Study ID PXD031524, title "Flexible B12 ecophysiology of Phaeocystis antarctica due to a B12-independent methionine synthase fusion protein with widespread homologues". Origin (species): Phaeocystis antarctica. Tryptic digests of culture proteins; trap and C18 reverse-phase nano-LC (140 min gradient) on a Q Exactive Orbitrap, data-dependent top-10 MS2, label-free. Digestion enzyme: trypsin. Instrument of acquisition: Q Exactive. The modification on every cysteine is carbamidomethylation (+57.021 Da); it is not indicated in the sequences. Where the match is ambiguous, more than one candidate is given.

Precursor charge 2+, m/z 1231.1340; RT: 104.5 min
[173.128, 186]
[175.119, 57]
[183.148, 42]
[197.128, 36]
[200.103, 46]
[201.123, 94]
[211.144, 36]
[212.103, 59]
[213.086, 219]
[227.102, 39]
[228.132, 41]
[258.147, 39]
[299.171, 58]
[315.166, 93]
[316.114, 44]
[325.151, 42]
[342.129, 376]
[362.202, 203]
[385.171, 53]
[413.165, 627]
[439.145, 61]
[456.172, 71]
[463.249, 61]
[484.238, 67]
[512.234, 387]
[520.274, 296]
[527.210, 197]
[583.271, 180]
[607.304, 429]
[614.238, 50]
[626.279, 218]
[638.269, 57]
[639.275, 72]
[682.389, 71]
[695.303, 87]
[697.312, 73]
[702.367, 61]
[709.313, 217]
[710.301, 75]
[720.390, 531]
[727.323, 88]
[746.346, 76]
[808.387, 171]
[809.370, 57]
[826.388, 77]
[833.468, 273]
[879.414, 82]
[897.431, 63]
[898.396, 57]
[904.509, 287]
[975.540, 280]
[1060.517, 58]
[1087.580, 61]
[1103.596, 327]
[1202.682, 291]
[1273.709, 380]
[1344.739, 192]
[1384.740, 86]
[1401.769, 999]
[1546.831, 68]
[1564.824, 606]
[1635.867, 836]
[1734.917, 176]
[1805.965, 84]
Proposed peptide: SINPDEAVAYGAAVQAAILSGTGSAK
Match probability: 99%
Mods: none; Formula: C106H173N29O38; Theoretical neutral mass: 2460.2496 Da; Precursor error: +1.5 ppm; Backbone bonds with an ion: 19 of 25; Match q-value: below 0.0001; From protein: Heat shock protein 70 (PANT1444_LOCUS8553, A0A7S0HIU1); Location: 79-104
Marked peaks: a2 = 173.128 | int. QA = 200.103 | b2 = 201.123 | int. NP = 212.103 | int. PD = 213.086 | int. IN = 228.132 | int. AVQ = 299.171 | b3 = 315.166 | int. DEA = 316.114 | int. PDE = 342.129 | y4 = 362.202 | int. PDEA = 413.165 | int. NPDE = 456.172 | y5 = 463.249 | int. PDEAV = 512.234 | y6 = 520.274 | int. PDEAVA = 583.271 | y7 = 607.304 | b6-18 = 638.269 | y8-18 = 702.367 | b7-18 = 709.313 | b7-17 = 710.301 | y8 = 720.390 | b7 = 727.323 | b8-18 = 808.387 | b8-17 = 809.370 | b8 = 826.388 | y9 = 833.468 | b9-18 = 879.414 | b9 = 897.431 | y10 = 904.509 | y11 = 975.540 | y12 = 1103.596 | y13 = 1202.682 | y14 = 1273.709 | y15 = 1344.739 | y16-17 = 1384.740 | y16 = 1401.769 | y17-18 = 1546.831 | y17 = 1564.824 | y18 = 1635.867 | y19 = 1734.917 | y20 = 1805.965